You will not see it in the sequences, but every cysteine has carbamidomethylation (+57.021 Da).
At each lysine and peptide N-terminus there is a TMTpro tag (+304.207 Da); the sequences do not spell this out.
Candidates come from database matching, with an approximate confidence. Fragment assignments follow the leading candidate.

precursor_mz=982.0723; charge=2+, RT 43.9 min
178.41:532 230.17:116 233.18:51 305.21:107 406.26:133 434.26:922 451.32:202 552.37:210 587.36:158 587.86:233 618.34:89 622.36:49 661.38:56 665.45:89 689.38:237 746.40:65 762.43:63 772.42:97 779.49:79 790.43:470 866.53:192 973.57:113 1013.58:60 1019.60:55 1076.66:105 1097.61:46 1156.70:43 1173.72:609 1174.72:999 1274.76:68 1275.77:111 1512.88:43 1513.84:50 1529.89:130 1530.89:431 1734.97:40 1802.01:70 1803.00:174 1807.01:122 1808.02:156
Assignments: {"b1": 434.26, "y8": 1173.72, "b5": 790.43, "b4": 689.38, "y2": 552.37, "y1": 451.32, "y5": 866.53, "y8²⁺": 587.36, "a1": 406.26, "y12": 1529.89, "p-NH3²⁺": 973.57, "intact tag": 305.21, "y7": 1076.66, "b5-H2O": 772.42, "y3": 665.45, "b3": 618.34, "y4": 779.49, "y9": 1274.76, "a5": 762.43, "a4": 661.38, "int. PPISNL": 622.36, "b8": 1097.61}
Proposed peptides: {"EPSATPPISNLTK": "near certain"}
PTMs: only the fixed ones
Theoretical neutral mass: 1962.1283 Da
Backbone bonds with an ion: 10 of 12
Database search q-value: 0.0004

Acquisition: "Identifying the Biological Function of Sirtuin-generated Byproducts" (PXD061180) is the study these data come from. The analysed material came from Homo sapiens. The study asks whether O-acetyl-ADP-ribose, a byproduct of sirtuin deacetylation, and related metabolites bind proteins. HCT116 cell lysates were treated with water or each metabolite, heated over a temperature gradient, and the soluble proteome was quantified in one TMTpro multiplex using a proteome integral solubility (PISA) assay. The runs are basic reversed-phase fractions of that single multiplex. Conditions of this sample: strain: HCT116; material: cell lysate; extract: soluble fraction after 48-58 °C heat gradient; multiplexed treatments: water control, O-acetyl-ADP-ribose, ADP-ribose, nicotinamide, NAD, AMP (1 mM each). The enzyme used for digestion was trypsin. MS instrument: Orbitrap Fusion Lumos | fragmentation: HCD.